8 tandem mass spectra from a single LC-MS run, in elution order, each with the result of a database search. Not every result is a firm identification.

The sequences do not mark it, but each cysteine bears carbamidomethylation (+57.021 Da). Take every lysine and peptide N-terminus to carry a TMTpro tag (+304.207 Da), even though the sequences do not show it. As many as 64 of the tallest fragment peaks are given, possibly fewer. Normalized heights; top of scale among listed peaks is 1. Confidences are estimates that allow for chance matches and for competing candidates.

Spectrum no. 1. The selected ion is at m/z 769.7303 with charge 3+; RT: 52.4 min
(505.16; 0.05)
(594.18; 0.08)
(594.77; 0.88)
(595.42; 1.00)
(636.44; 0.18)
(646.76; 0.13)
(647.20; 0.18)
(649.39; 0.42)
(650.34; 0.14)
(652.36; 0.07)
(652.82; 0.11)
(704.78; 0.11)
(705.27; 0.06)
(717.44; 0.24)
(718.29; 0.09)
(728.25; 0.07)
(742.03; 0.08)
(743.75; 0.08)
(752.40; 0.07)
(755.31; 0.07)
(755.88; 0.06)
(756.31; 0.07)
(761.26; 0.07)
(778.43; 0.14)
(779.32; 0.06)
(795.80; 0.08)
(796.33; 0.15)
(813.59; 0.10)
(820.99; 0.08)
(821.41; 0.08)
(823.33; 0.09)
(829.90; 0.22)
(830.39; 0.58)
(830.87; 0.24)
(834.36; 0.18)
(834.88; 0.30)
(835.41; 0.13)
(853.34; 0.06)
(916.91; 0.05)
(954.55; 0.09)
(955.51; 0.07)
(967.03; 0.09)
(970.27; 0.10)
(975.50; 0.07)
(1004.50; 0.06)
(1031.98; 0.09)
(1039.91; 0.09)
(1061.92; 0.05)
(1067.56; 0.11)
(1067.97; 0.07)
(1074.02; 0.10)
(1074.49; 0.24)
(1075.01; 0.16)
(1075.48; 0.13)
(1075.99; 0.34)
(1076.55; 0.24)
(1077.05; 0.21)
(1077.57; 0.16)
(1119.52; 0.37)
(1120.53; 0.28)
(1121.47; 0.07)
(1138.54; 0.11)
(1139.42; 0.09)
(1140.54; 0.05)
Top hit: ATGDEPEDTRVDSATVLAR [toss-up]
Precursor neutral mass: 2306.169 Da
Assignments: y11++ (594.77), b4 (649.39), b4 isotope (650.34), y12++ (652.82), y7 (717.44), y7 isotope (718.29), b5 (778.43), b5 isotope (779.32), b12++ (796.33), y15++ (829.90), b7 (1004.50), b17++ (1031.98), b8 (1119.52), b8 isotope (1120.53)

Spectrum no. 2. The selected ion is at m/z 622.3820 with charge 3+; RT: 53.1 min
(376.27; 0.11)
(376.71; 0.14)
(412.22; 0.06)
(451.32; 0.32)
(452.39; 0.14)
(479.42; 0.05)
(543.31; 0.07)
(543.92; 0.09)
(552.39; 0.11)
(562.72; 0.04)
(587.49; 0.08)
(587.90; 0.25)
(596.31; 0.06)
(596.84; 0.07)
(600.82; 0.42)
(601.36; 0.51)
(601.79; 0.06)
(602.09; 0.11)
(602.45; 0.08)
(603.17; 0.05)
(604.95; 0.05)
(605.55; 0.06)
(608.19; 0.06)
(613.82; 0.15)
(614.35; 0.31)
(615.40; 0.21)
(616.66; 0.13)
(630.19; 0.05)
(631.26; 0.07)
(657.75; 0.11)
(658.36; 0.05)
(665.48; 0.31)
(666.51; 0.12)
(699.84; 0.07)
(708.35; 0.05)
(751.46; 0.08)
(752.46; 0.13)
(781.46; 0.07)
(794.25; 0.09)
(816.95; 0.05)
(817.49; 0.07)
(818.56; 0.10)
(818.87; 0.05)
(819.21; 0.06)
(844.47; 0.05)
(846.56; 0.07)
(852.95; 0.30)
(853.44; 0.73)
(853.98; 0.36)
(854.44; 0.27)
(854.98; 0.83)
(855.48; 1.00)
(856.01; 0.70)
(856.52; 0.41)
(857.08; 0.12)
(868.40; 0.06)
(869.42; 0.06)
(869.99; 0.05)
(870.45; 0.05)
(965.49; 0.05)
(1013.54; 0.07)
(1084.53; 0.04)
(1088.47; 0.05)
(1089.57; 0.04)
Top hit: no peptide assigned
Precursor neutral mass: 1864.124 Da

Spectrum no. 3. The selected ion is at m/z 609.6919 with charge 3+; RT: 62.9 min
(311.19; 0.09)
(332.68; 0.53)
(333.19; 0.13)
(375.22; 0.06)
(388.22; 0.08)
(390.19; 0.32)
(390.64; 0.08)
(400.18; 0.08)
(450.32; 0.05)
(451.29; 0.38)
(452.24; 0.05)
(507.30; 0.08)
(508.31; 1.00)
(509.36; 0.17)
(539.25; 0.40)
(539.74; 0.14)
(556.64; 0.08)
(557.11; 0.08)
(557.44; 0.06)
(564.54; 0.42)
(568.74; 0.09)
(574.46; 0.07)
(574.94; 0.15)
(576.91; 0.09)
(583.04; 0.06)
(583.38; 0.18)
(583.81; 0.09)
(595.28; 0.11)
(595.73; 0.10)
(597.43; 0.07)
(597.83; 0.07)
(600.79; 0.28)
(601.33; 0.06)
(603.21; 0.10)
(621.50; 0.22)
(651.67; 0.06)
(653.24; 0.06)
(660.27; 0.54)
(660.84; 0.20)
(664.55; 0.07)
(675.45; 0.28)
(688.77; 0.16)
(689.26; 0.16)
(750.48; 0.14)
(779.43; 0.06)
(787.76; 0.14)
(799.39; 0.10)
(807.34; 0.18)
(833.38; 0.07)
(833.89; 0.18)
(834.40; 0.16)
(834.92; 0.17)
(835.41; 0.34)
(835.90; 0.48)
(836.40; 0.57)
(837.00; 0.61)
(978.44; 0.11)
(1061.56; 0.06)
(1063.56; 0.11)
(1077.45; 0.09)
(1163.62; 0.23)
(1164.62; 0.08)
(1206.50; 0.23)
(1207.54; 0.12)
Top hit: no confident match
Precursor neutral mass: 1826.054 Da

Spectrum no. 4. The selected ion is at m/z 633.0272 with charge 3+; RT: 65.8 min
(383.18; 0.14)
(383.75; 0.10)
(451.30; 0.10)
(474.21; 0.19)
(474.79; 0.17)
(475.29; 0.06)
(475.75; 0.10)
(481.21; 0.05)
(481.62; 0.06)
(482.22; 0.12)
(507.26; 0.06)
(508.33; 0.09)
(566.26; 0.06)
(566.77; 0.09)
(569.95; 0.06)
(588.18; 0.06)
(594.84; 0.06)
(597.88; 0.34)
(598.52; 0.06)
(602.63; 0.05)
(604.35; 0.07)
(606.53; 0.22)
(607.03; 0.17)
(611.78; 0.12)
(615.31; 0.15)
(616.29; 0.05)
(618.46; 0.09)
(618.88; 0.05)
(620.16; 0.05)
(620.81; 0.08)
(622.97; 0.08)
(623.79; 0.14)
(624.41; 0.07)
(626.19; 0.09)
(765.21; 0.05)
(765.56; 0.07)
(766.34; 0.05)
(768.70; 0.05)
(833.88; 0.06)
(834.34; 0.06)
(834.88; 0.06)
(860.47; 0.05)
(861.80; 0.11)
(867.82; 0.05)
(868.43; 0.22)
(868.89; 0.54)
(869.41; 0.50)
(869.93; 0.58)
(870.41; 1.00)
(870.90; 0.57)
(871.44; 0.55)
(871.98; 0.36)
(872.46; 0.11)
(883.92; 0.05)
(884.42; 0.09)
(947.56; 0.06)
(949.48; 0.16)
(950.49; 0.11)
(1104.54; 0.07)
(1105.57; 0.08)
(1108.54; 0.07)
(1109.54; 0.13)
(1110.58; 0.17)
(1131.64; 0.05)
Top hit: unassigned
Precursor neutral mass: 1896.060 Da

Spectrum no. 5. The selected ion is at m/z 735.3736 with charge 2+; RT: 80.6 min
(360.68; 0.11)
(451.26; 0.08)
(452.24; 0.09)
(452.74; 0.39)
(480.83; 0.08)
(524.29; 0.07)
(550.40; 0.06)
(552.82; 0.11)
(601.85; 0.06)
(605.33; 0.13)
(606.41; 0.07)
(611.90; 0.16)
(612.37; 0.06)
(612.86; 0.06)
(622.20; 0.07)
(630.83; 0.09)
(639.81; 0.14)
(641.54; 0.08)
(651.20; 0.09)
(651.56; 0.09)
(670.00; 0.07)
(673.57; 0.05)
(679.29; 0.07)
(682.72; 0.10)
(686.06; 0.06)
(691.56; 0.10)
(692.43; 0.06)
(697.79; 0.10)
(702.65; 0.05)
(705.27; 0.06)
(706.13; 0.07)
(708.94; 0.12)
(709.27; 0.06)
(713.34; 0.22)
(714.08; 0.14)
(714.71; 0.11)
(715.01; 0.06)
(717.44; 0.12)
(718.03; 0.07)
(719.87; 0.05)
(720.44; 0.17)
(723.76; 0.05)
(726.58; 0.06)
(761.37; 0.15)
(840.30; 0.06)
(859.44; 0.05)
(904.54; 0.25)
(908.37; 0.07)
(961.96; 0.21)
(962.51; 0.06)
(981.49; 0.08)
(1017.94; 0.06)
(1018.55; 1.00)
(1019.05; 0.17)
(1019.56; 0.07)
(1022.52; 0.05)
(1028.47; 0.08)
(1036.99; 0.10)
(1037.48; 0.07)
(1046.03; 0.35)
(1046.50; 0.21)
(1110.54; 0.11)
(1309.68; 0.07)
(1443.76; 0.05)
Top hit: no confident match
Precursor neutral mass: 1468.733 Da

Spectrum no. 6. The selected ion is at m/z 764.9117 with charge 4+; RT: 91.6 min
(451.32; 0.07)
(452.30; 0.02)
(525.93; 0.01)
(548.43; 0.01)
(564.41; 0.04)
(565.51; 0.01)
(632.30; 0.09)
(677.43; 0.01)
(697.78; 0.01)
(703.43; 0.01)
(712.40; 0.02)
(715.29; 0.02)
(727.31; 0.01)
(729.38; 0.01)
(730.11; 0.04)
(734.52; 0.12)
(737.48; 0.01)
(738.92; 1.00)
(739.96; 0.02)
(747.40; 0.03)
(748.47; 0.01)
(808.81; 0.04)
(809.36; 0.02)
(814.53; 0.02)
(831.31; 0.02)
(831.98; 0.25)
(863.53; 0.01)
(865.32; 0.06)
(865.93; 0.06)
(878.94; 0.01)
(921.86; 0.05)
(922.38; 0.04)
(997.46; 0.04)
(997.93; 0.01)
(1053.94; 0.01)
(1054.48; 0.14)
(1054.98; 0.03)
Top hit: not identified
Precursor neutral mass: 3055.618 Da

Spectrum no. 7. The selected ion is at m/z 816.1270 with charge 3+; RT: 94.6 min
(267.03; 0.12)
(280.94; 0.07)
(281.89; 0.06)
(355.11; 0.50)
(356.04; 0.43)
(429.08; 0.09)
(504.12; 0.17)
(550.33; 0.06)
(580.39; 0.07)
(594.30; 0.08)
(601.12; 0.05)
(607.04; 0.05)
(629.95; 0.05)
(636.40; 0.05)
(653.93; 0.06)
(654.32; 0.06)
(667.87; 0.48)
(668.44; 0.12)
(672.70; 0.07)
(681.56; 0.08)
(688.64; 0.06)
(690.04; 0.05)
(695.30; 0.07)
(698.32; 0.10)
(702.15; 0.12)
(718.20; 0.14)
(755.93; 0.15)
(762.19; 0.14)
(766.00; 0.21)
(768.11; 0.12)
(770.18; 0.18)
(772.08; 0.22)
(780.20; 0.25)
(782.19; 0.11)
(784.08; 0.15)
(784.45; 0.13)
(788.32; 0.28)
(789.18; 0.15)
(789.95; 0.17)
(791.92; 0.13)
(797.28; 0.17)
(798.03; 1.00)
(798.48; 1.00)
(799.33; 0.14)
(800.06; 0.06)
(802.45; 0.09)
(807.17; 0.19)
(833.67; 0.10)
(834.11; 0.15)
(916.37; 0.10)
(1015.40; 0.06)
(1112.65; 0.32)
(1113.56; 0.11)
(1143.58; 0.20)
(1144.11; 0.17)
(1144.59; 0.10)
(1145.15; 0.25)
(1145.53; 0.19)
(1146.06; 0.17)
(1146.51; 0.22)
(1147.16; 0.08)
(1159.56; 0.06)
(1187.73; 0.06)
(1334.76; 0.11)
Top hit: ALRPGGLFAFPVGAPQPFGSR [likely]
Precursor neutral mass: 2445.359 Da
Assignments: b6++ (429.08), b9++ (594.30), b10++ (667.87), b12++ (766.00), y7 (788.32), y7 isotope (789.18), y9 (916.37), y10 (1015.40), y11 (1112.65), y11 isotope (1113.56), b9 (1187.73), b10 (1334.76)

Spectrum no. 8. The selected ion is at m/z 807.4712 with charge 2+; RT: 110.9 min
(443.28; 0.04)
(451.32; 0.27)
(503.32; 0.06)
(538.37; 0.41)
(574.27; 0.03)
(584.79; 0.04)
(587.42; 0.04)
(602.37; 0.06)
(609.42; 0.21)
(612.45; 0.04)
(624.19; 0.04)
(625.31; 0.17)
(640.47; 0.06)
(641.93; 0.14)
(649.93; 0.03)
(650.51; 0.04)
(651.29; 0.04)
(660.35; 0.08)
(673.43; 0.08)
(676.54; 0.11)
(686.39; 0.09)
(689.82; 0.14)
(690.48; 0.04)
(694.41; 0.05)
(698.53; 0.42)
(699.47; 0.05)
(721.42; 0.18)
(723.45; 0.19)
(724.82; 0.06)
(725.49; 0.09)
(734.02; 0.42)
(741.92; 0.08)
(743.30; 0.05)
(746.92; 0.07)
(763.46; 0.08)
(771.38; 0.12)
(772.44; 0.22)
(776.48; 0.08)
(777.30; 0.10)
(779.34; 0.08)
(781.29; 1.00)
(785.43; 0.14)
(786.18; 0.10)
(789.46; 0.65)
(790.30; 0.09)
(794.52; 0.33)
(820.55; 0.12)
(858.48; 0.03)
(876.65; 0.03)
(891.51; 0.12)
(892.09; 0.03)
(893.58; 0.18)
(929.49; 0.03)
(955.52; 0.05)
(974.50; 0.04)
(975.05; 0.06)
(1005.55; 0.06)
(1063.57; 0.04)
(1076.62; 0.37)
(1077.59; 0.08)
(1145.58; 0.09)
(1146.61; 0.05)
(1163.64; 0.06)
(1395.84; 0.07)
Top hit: none found
Precursor neutral mass: 1612.928 Da

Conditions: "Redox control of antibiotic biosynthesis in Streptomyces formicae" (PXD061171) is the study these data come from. The sample comes from Streptomyces formicae. Experimental condition: material: whole-cell biomass; medium: SFM agar; time: 5 days growth. The proteins were cleaved with trypsin. MS instrument: Orbitrap Eclipse | fragmentation: CID. MS2 resolution: low (0.5 m/z tolerance).